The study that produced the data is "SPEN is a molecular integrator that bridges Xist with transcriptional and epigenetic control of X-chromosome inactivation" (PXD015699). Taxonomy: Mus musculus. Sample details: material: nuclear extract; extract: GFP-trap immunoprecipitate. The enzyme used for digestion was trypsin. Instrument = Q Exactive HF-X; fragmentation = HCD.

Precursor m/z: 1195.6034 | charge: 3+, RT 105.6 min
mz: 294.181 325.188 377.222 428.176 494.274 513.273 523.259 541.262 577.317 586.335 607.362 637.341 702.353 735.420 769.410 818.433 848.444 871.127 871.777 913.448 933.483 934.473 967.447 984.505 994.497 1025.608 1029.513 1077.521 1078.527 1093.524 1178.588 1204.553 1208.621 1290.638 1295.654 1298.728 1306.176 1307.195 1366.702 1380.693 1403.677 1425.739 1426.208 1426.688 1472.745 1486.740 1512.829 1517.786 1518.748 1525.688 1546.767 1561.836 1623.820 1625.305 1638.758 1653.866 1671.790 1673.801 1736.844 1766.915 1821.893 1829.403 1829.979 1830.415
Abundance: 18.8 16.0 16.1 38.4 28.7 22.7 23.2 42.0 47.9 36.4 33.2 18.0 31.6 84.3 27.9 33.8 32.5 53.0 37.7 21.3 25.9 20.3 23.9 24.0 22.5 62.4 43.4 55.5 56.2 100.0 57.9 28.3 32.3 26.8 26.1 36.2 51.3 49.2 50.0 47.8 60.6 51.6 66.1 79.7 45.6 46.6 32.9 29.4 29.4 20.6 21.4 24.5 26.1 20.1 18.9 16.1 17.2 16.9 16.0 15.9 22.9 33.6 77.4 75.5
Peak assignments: 377.222: y3+ +MVK, 967.447: y8+, 1295.654: y11+ +KSI, 1525.688: y13+ +DD, 1638.758: y14+ +L, 494.274: b5+, 607.362: b6+ +L, 735.420: b7+ +Q, 637.341: b12++, 1472.745: b14-NH3+
Match: IVSGHLQPNLVDLCASVAELDDKSISDMWAMVK [90%]
Molecular formula: C156H254N40O50S3
Calculated monoisotopic mass: 3583.7725 Da
Precursor mass error: +4.4 ppm
Cleavages seen: 9 of 32
From protein: Nuclear pore complex protein Nup93 (Nup93, Q8BJ71)
Species: Mus musculus
Measured neutral mass: 3583.788 Da